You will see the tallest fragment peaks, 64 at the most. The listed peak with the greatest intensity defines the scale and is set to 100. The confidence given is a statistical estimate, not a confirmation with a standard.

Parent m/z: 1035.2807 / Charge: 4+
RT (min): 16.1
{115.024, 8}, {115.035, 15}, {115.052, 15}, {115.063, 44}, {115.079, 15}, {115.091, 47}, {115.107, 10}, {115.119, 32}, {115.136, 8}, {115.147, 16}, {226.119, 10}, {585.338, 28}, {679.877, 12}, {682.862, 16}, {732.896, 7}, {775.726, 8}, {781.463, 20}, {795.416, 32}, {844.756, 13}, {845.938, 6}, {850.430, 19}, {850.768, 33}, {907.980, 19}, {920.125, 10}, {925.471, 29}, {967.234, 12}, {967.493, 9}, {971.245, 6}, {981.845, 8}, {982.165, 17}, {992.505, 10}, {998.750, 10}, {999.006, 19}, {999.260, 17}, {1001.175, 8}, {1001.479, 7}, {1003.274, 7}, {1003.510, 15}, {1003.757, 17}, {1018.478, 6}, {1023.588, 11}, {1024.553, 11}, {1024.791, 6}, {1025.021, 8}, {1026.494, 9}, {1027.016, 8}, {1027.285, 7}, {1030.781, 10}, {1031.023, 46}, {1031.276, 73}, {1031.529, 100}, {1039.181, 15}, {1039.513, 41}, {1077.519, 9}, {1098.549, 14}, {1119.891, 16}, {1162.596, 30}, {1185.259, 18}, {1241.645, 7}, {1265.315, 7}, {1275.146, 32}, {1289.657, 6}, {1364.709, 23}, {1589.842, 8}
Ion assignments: 585.338 = y6 | 781.463 = y8 +PV | 1023.588 = y10 +NK | 1364.709 = y13 +PED | 682.862 = y13++ | 1589.842 = y15 +PQ | 795.416 = y15++ | 907.980 = y17++ +PQ | 981.845 = y27+++ | 732.896 = b13++ | 845.938 = b15++ +PE | 1098.549 = b20++ | 1162.596 = b21++ +K | 1275.146 = b23++ +PQ | 850.430 = b23+++ | 925.471 = b25+++ +PQ | 1039.181 = b28+++ +PED | 1119.891 = b30+++ +NK | 1185.259 = b32+++ +PV | 1025.021 = b19-H2O++ | 1030.781 = precursor-H2O++++ | 1031.023 = precursor-NH3++++ | 850.768 = b23+++ isotope | 1031.276 = precursor-NH3++++ isotope | 1031.529 = precursor-NH3++++ 2nd isotope | 1039.513 = b28+++ isotope
Top candidate: NARLPSSPEKDRLPETSGMEKPQPQPEDNKPVPAAAQK - 0.90
Elemental formula: C176H289N53O60S
Error: +0.6 ppm
Bonds covered: 10 of 37
Species: Akkermansia muciniphila
Neutral mass: 4137.094 Da

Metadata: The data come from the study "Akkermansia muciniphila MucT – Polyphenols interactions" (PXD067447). Organism(s): Akkermansia muciniphila ATCC BAA-835. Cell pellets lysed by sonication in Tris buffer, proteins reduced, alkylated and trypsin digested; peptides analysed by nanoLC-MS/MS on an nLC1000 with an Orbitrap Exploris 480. Experimental condition: strain: MucT (ATCC BAA-835); material: cells; medium: basal medium; treatment: vehicle control; time: 21 h. Digested with trypsin. MS instrument: Orbitrap Exploris 480 | fragmentation: HCD.